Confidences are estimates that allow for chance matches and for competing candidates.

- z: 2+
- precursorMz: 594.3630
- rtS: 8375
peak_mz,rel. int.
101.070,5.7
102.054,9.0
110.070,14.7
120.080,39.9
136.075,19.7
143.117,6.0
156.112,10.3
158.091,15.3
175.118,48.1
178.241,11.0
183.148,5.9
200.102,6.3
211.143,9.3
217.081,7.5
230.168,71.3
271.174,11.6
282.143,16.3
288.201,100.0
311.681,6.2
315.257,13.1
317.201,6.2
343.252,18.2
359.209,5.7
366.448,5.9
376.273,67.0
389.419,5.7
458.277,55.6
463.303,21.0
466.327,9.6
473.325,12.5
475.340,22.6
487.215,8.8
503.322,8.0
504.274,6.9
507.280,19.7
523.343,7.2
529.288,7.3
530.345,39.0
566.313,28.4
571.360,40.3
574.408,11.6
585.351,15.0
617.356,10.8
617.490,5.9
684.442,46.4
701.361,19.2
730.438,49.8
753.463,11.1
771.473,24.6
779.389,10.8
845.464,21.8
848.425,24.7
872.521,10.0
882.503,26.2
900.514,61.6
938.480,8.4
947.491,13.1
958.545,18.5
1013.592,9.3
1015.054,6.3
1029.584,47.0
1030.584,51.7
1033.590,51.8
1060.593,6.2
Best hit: [TMT6plex]-LDLISELR
ID confidence: almost certain, 99%
Formula: C50[13C]4H95N12[15N]O16 | Monoisotopic mass: 1186.7124 Da | Share of listed intensity explained: 49% | Cleavages seen: 7 of 7 | Protein match: WASH complex subunit 4 (WASHC4, A0ABI7ZMX8) | Measured neutral mass: 1186.711 Da | Residues the ladder does not order: none
Peak annotations:
175.118	y1
288.201	y2
504.274	y4
617.356	y5
730.438	y6
845.464	y7
343.252	b1
458.277	b2
571.360	b3
684.442	b4
771.473	b5
900.514	b6
1013.592	b7
158.091	y1-NH3
271.174	y2-NH3
753.463	b5-H2O
882.503	b6-H2O
315.257	a1
872.521	a6
585.351	precursor-H2O^2+
217.081	internal SE
102.054	E immonium
230.168	cleaved tag

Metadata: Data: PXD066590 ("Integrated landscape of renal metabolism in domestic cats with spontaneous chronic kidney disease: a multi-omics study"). Organism: Felis catus. Digested with trypsin. Mass spectrometer: Orbitrap Fusion Lumos.